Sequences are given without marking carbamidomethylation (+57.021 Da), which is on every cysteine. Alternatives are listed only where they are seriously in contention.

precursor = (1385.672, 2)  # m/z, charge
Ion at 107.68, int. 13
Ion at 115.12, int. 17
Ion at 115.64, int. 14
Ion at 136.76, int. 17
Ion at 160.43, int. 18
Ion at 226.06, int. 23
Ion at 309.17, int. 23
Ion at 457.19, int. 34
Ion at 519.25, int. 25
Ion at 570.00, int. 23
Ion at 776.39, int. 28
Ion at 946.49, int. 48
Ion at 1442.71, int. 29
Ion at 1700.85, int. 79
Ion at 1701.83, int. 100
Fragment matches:
457.19,PTEE internal
519.25,y5
776.39,y8
946.49,y10
1700.85,y17
Candidate: VEGSPTEEAGLPTELQGEGLSVAASEGR (0.60)

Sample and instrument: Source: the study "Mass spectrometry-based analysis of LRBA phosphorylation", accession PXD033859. The sample derives from Mus musculus. The enzyme used for digestion was trypsin. Instrument = Orbitrap Fusion Lumos.